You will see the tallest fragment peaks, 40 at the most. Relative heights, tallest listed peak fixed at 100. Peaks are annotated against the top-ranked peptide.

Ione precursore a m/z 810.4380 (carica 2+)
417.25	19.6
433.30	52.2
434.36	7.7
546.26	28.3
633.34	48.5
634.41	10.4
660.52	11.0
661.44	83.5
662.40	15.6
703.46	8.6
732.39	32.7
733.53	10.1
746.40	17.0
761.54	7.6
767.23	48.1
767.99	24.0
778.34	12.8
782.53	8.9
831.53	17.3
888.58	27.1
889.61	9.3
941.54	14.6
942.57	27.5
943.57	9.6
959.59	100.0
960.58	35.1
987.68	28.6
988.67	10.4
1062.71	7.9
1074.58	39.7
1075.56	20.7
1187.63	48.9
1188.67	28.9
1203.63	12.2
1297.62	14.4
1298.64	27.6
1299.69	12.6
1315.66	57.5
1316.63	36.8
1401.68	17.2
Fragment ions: y3 (417.25) | y4 (546.26) | y5 (633.34) | y6 (732.39) | y7 (831.53) | y8 (959.59) | y9 (1074.58) | y10 (1187.63) | b1 (433.30) | b3 (661.44) | b5 (888.58) | b6 (987.68) | b8 (1203.63) | y8-18 (941.54) | y8-17 (942.57) | a4 (761.54) | b1 M+1 (434.36) | y5 M+1 (634.41) | b3 M+1 (662.40) | y6 M+1 (733.53) | b5 M+1 (889.61) | y8-17 M+1 (943.57) | y8 M+1 (960.58) | b6 M+1 (988.67) | y9 M+1 (1075.56) | y10 M+1 (1188.67)
Peptide matches:
1. [iTRAQ8plex]-QLDQVVSENQR - 0.99
Precursor error: +2.0 ppm | Order taken from the database: N9-R11

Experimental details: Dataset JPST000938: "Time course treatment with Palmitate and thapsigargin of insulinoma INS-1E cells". Species sampled: Rattus rattus. The sample: material: INS-1E insulinoma cells; strain: INS-1E. The protease here was trypsin. How were the spectra acquired? On LTQ Orbitrap Velos, using CID. Fragments were measured at unit resolution, so match them within 0.5 m/z.